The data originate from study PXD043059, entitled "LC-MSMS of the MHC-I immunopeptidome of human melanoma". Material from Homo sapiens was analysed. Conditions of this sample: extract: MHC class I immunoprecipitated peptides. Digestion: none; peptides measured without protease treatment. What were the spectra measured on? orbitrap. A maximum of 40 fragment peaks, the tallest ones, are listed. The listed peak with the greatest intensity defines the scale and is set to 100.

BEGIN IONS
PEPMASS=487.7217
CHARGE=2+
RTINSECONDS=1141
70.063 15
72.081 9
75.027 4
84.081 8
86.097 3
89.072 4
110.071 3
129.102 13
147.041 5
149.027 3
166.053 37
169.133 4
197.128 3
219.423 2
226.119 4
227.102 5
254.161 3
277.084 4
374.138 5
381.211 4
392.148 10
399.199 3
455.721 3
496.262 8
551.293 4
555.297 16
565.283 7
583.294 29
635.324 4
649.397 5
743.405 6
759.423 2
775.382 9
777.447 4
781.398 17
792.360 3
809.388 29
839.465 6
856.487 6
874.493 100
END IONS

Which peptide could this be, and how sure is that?
#1 RPGANSPEM(+15.99)	99%

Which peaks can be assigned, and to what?
166.053: y1 | 583.294: b6 | 809.388: b8 | 781.398: a8 | 555.297: a6 | 70.063: immonium P | 392.148: y3 | 496.262: b5 | 565.283: b6-H2O | 374.138: y3-H2O | 277.084: y2-H2O | 226.119: int(PGA) | 455.721: prec-CH4SO^2 | 792.360: b8-NH3 | 254.161: b2

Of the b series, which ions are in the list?
b2, b5, b6 and b8.

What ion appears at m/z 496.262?
The identity of the m/z 496.262 peak is b5: the first 5 residues (RPGAN), charge 1+.

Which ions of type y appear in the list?
y1 and y3.